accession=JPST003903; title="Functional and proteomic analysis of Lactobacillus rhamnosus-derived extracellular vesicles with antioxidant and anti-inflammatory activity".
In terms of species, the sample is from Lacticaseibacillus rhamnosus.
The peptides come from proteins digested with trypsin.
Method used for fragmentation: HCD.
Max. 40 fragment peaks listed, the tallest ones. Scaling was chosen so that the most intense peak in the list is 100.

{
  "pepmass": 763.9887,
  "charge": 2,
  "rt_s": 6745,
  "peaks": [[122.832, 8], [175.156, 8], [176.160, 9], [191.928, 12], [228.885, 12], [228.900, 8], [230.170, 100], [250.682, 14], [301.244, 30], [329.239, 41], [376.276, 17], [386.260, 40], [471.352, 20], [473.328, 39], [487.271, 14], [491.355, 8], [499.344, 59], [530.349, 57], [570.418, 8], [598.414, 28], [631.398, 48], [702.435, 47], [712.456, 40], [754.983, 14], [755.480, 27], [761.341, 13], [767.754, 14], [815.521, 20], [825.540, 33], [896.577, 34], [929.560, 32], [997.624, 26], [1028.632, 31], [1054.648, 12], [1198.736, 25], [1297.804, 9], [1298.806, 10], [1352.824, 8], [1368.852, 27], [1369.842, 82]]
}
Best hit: (tmt)-VGIVNLATGPK(tmt) (uncertain); alternatively (tmt)-VGLVNLATGPK(tmt) (uncertain)
The I/L forms fit the peaks equally well.
Neutral mass: 1525.963 Da
Labelled peaks for the leading candidate: {"cleaved tag": 230.170, "a1": 301.244, "b1": 329.239, "y1": 376.276, "b2": 386.260, "a3": 471.352, "y2": 473.328, "b3": 499.344, "y3": 530.349, "a4": 570.418, "b4": 598.414, "y4": 631.398, "y5": 702.435, "b5": 712.456, "parent-H2O(2+)": 754.983, "parent-NH3(2+)": 755.480, "y6": 815.521, "b6": 825.540, "b7": 896.577, "y7": 929.560, "b8": 997.624, "y8": 1028.632, "b9": 1054.648, "y10": 1198.736}